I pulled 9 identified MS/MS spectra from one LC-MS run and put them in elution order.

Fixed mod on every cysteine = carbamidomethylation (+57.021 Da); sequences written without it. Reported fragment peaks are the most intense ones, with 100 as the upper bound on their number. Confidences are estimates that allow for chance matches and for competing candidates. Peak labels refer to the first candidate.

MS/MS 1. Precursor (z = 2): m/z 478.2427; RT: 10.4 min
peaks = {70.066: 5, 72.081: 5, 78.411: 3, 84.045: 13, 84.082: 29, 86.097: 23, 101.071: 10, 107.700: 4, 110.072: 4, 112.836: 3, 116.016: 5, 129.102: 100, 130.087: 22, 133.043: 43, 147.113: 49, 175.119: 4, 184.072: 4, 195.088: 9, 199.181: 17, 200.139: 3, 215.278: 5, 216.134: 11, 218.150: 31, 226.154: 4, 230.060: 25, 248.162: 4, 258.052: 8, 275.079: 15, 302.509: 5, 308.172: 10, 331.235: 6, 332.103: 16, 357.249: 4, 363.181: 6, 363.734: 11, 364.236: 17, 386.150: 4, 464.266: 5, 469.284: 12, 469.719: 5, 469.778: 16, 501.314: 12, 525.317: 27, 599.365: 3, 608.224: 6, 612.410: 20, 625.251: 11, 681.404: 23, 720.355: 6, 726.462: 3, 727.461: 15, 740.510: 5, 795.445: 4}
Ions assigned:
147.11 y1
218.15 y2
331.24 y3
525.32 y5
681.40 y7
795.45 y8
275.08 b2
332.10 b3
625.25 b6
129.10 y1-18
130.09 y1-17
200.14 y2-18
258.05 b2-17
608.22 b6-17
133.04 a1
195.09 int. GH
308.17 int. GHI
72.08 immonium V
84.08 immonium K-17
86.10 immonium L/I
110.07 immonium H
Putative peptide: CNGVGHIAK
ID confidence: 99%
Alternatives: none
Modified residues: only the fixed ones
Formula: C39H66N14O12S
Protein's organism: Nasonia vitripennis

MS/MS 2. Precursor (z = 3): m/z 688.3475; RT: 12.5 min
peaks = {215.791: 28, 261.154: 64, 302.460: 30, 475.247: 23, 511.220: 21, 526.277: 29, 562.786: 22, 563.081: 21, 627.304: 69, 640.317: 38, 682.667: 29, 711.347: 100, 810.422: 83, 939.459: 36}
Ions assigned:
261.15 y3
526.28 y5
640.32 y6
711.35 y7
810.42 y8
939.46 y9
511.22 b5
562.79 b11^2+
627.30 b12^2+
682.67 parent-17^3+
Putative peptide: SGQTHKVEGTVEVANHQGGK
ID confidence: 90%
Alternatives: none
Modified residues: none
Formula: C85H139N29O31
Protein's organism: Nasonia vitripennis

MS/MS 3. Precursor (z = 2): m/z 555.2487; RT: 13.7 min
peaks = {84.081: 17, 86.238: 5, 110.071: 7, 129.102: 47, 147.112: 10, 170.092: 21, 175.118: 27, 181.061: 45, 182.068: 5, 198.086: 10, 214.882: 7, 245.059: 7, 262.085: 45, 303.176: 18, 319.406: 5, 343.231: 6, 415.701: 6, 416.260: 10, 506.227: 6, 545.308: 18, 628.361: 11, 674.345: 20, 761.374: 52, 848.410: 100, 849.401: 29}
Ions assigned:
175.12 y1
303.18 y2
416.26 y3
674.35 y5
761.37 y6
848.41 y7
262.09 b2
415.70 y7-18^2+
198.09 b2-64
245.06 b2-17
Putative peptide: NM(ox)SSEELQR
ID confidence: 99%
Alternatives: none
Modified residues: oxidation on M2
Formula: C42H72N14O19S
Protein's organism: Nasonia vitripennis

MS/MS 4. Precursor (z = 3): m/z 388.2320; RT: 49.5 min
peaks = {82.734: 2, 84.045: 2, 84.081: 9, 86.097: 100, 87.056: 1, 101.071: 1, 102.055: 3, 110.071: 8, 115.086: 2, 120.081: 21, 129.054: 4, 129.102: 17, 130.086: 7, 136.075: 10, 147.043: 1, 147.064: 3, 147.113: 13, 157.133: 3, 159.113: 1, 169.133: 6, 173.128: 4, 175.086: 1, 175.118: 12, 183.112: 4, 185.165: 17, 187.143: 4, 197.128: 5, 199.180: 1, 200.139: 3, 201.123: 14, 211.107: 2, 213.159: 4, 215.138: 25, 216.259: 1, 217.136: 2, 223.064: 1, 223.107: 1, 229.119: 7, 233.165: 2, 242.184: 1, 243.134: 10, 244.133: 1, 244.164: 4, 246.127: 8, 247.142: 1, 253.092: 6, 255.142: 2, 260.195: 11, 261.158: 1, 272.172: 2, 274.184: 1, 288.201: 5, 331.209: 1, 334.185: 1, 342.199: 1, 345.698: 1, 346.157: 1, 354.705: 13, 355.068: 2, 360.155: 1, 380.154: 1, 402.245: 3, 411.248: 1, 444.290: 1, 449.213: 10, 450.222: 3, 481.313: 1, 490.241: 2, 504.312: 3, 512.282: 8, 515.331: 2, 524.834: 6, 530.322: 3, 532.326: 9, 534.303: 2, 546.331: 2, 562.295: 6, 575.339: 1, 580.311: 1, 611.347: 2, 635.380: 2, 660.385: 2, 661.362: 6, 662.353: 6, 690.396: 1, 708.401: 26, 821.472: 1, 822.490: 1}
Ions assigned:
147.11 y1
260.20 y2
512.28 y4
611.35 y5
708.40 y6
354.71 y6^2+
411.25 y7^2+
243.13 b2
342.20 b3
129.10 y1-18
130.09 y1-17
242.18 y2-18
690.40 y6-18
345.70 y6-18^2+
402.25 y7-18^2+
215.14 a2
169.13 int. PV-28
185.17 int. VL-28
197.13 int. PV
201.12 int. EV-28
211.11 int. EV-18
213.16 int. VL
229.12 int. EV
253.09 int. HD
334.19 int. PVH
449.21 int. PVHD
562.30 int. PVHDL
84.05 immonium E-18
84.08 immonium K-17
86.10 immonium L/I
102.06 immonium E
110.07 immonium H
Putative peptide: LEVLPVHDLK
ID confidence: 99%
Alternatives: none
Modified residues: none
Formula: C54H91N13O15

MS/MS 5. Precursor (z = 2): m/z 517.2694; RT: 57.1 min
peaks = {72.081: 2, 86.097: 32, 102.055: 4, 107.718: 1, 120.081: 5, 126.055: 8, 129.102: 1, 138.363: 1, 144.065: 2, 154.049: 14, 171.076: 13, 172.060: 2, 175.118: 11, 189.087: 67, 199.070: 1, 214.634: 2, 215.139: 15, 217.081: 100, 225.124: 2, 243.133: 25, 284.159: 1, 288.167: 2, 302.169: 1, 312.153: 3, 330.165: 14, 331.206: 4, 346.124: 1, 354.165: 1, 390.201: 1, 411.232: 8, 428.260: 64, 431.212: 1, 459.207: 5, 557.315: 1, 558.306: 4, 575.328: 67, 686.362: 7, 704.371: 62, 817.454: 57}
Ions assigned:
175.12 y1
331.21 y3
428.26 y4
214.63 y4^2+
575.33 y5
288.17 y5^2+
704.37 y6
817.45 y7
217.08 b2
330.17 b3
459.21 b4
411.23 y4-17
558.31 y5-17
686.36 y6-18
199.07 b2-18
312.15 b3-18
189.09 a2
302.17 a3
431.21 a4
215.14 int. EL-28
225.12 int. EL-18
243.13 int. EL
390.20 int. LEF
72.08 immonium V
86.10 immonium L/I
102.06 immonium E
120.08 immonium F
Putative peptide: SELEFPGVR
ID confidence: 99%
Alternatives: none
Modified residues: none
Formula: C46H72N12O15

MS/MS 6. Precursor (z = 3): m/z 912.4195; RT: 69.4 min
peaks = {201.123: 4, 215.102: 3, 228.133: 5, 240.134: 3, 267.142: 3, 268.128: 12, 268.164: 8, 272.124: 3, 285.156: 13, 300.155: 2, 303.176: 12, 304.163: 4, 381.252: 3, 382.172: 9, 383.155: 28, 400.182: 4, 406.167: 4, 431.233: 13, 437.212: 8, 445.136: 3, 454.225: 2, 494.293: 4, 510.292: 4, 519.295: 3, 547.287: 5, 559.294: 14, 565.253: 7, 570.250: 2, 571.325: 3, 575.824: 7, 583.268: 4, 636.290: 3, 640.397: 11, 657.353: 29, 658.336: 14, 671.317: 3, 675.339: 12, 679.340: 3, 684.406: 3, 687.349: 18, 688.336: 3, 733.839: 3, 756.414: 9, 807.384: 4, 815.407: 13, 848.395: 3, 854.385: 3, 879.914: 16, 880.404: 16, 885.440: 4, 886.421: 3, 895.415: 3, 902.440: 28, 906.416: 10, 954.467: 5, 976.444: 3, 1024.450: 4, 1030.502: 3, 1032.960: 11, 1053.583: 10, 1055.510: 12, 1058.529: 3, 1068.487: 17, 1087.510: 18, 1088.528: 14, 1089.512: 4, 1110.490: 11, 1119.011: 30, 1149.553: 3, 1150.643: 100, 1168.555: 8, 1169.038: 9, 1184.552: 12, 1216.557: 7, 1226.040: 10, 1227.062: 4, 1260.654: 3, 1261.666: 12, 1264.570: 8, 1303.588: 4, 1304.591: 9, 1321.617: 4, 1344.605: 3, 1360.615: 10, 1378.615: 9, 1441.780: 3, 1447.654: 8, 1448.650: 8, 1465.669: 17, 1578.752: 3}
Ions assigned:
437.21 y3
679.34 y5
807.38 y6
954.47 y7
1055.51 y8
1184.55 y9
1321.62 y10
1378.62 y11
1465.67 y12
1578.75 y13
854.39 y14^2+
1032.96 y17^2+
1068.49 y18^2+
1119.01 y19^2+
1168.56 y20^2+
1226.04 y21^2+
285.16 b3
400.18 b4
1303.59 y10-18
1304.59 y10-17
1360.62 y11-18
1447.65 y12-18
1448.65 y12-17
1024.45 y17-17^2+
1110.49 y19-17^2+
267.14 b3-18
268.13 b3-17
382.17 b4-18
383.16 b4-17
583.27 b6-17
895.42 b9-18
906.42 parent-18^3+
272.12 int. GVD
Putative peptide: QGVDVTANQDEISGHETFQLEFDR
ID confidence: 99%
Alternatives: none
Modified residues: none
Formula: C116H175N33O44
Protein's organism: Nasonia vitripennis
Likely also present: GVFPVALETSGGGLSGSEGQSQQQQQR [z=3] - y2 303.18, b3 304.16, y3 431.23, y4 559.29, b6 571.33, b7 684.41, y5 687.35, y6 815.41, y7 902.44, y8 1030.50, y10 1216.56

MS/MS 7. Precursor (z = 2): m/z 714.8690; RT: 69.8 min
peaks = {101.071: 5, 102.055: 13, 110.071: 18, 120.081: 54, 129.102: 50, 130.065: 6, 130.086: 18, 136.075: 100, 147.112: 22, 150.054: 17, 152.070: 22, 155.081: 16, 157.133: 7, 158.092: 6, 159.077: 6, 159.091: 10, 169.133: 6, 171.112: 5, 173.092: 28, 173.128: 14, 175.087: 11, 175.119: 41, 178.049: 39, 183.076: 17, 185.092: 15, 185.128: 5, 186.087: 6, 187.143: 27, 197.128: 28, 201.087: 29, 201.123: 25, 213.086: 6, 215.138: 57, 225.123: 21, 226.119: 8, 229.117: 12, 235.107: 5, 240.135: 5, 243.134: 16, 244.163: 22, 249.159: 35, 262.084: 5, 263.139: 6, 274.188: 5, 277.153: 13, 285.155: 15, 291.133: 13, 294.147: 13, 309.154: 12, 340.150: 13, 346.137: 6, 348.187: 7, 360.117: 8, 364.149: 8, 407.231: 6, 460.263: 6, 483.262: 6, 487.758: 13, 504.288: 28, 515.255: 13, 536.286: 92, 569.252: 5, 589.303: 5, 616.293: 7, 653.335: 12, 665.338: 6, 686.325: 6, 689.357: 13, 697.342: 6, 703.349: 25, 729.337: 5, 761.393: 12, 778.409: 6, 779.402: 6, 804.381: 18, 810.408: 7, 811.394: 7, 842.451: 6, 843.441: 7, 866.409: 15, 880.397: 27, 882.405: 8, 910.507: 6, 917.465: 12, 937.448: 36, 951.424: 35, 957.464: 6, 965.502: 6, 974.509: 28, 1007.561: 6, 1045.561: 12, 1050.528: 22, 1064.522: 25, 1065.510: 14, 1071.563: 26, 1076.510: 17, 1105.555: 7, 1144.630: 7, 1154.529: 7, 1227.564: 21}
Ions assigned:
147.11 y1
294.15 y2
407.23 y3
974.51 y8
487.76 y8^2+
1071.56 y9
536.29 y9^2+
243.13 b2
129.10 y1-18
130.09 y1-17
910.51 y8-64
1007.56 y9-64
504.29 y9-64^2+
225.12 b2-18
340.15 b3-18
102.06 a1
215.14 a2
309.15 int. PPN
665.34 int. PPNAWV
159.09 immonium W
Putative peptide: ELDPPNAWVLM(ox)K
ID confidence: 90%
Alternatives: none
Modified residues: oxidation on M11
Formula: C65H101N15O19S
Protein's organism: Nasonia vitripennis

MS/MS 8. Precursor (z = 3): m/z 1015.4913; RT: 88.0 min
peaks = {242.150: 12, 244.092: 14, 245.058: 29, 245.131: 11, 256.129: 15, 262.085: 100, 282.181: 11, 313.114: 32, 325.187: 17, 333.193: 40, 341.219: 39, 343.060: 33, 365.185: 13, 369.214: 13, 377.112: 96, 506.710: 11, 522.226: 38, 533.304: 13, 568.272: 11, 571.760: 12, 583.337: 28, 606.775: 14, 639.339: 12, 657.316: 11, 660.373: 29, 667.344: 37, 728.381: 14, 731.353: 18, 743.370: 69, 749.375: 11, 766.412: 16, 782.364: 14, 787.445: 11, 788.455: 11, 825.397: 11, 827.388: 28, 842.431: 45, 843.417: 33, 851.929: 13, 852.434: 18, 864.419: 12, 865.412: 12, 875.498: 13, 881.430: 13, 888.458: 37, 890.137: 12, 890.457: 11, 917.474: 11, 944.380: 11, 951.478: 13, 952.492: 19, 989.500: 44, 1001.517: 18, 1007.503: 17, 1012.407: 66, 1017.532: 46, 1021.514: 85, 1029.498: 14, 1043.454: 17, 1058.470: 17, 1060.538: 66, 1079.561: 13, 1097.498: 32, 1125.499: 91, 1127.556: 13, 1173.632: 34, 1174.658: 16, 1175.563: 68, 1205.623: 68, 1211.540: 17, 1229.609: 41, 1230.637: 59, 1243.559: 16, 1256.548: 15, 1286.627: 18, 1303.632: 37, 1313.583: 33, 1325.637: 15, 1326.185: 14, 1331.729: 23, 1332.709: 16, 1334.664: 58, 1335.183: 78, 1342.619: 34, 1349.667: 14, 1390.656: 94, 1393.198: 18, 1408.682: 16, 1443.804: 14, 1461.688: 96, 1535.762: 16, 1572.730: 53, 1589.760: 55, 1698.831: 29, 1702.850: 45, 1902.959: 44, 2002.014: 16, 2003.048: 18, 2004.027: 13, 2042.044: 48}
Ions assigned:
333.19 y2
583.34 y4
743.37 y5
842.43 y6
989.50 y7
1060.54 y8
1175.56 y9
1303.63 y10
1390.66 y11
1461.69 y12
731.35 y12^2+
1589.76 y13
1702.85 y14
851.93 y14^2+
1902.96 y16
2002.01 y17
1001.52 y17^2+
1229.61 y21^2+
1334.66 y23^2+
262.09 b2
377.11 b3
944.38 b8
1043.45 b9
1342.62 b12
825.40 y6-17
1572.73 y13-17
843.42 y14-17^2+
1326.19 y23-17^2+
245.06 b2-17
313.11 b3-64
1125.50 b10-17
1211.54 b11-18
242.15 int. LQ
244.09 int. NE
325.19 int. PLN
568.27 int. PLNEN
667.34 int. PLNENV
852.43 y14^2+ iso1
Putative peptide: NM(ox)DPLNENVVSLLQASQDAFVCHIWK
ID confidence: 99%
Alternatives: none
Modified residues: oxidation on M2
Formula: C133H206N36O42S2

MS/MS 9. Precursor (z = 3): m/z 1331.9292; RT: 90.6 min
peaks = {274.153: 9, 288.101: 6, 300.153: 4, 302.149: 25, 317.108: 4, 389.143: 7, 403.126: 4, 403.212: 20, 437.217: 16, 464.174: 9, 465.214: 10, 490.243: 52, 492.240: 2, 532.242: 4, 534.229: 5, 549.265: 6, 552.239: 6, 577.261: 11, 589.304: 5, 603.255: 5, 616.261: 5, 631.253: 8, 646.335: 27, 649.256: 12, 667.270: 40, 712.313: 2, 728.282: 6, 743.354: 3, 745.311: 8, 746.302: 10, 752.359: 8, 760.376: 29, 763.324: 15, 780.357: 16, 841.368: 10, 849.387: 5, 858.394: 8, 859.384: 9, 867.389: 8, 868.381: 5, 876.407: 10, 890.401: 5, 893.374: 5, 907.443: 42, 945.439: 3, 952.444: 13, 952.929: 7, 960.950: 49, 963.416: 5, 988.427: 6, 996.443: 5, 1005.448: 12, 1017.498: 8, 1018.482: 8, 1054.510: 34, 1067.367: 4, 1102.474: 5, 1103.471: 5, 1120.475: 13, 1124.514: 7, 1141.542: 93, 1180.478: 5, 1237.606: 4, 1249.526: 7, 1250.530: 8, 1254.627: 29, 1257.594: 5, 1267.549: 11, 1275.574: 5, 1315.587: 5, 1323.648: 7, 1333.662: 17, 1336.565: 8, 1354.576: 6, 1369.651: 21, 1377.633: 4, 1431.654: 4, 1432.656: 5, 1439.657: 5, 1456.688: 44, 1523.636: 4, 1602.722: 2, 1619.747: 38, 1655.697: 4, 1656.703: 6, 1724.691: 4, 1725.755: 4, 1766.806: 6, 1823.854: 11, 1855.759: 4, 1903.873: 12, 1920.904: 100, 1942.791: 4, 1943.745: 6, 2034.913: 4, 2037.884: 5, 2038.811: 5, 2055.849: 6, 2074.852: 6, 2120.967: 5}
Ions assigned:
403.21 y3
490.24 y4
589.30 y5
646.34 y6
760.38 y7
907.44 y8
1054.51 y9
1141.54 y10
1254.63 y11
1369.65 y12
1456.69 y13
1619.75 y14
1766.81 y15
1823.85 y16
1920.90 y17
960.95 y17^2+
1017.50 y18^2+
464.17 b4
577.26 b5
763.32 b7
876.41 b8
1005.45 b9
1120.48 b10
1267.55 b11
1354.58 b12
1655.70 b14
743.35 y7-17
1124.51 y10-17
1237.61 y11-17
1439.66 y13-17
1602.72 y14-17
1903.87 y17-17
952.44 y17-17^2+
745.31 b7-18
746.30 b7-17
858.39 b8-18
859.38 b8-17
988.43 b9-17
1102.47 b10-18
1249.53 b11-18
1250.53 b11-17
1336.57 b12-18
1523.64 b13-17
1724.69 b15-18
1855.76 b16-18
1942.79 b17-18
1943.75 b17-17
2055.85 b18-18
549.27 a5
300.15 int. LGE
302.15 int. PGF
317.11 int. SND
389.14 int. SWD
465.21 int. PGFY
667.27 int. PGFYSD
1103.47 b10-18 iso1
1656.70 b14 iso1
Putative peptide: FSNDLGEIEDFSWDSMSLPGFYSDISFFNGVSMPR
ID confidence: 99%
Alternatives: none
Modified residues: none
Formula: C181H253N41O58S2

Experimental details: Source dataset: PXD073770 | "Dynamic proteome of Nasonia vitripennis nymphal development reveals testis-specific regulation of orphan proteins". The sample originates from Nasonia vitripennis. For digestion, trypsin was used. Note that the instrument was Q Exactive HF.